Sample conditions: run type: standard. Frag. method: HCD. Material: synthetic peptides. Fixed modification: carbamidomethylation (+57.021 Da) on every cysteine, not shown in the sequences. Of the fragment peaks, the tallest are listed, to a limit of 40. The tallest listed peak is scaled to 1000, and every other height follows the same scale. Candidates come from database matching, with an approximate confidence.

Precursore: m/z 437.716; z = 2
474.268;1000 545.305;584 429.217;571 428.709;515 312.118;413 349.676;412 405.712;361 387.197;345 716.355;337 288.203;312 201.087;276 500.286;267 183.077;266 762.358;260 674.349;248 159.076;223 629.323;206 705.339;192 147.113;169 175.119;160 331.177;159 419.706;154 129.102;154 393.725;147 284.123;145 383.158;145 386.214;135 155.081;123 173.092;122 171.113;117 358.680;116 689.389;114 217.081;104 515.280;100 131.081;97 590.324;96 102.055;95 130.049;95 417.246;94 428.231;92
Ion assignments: 175.119 [y1 +R], 288.203 [y2 +L], 417.246 [y3 +E], 474.268 [y4 +G], 545.305 [y5 +A], 674.349 [y6 +E], 201.087 [b2 +EA], 183.077 [b2-18], 312.118 [b3-18], 383.158 [b4-18], 102.055 [a1], 173.092 [a2], 428.709 [p-18^2]
Sequence: EAEAGELR
Estimated probability: 99%
Next best: -
Modifications: none
Elemental formula: C35H59N11O15
Monoisotopic mass: 873.4192 Da
Observed mass: 873.417 Da
Residues whose order the peaks leave open: E1-A2